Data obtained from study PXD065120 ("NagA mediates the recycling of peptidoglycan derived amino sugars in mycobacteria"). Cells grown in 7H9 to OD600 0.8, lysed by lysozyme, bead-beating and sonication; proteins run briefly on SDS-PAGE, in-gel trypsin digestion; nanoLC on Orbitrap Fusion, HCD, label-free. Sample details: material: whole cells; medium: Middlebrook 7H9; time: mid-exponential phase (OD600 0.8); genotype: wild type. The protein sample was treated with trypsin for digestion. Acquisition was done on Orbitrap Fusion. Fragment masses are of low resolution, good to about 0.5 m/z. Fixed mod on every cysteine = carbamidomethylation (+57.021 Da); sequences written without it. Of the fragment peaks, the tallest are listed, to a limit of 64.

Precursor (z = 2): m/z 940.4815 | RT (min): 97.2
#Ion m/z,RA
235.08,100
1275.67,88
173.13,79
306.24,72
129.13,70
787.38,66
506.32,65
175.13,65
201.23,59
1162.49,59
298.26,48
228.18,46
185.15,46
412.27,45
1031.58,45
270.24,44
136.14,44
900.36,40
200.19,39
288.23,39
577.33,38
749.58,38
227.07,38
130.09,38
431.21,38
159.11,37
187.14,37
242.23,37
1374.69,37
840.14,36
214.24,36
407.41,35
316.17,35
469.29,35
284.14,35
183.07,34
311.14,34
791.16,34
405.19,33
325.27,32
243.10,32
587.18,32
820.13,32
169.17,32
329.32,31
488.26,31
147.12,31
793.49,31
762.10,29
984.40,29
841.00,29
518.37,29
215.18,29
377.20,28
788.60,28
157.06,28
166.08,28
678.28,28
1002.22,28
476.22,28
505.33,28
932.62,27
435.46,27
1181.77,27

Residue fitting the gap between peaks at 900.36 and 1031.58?
The spacing of 131.22 matches methionine (M), whose residue mass is 131.04.

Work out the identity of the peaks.
175.13 [y1 +R], 787.38 [y6], 900.36 [y7 +I], 1031.58 [y8 +M], 1162.49 [y9 +M], 1275.67 [y10 +L], 1374.69 [y11 +V], 201.23 [b2 +SL], 298.26 [b3 +P], 435.46 [b4 +H], 506.32 [b5 +A], 157.06 [y1-H2O], 173.13 [a2], 270.24 [a3], 159.11 [immonium W]

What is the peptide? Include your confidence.
SLPHAVLMMIPEAWER - very high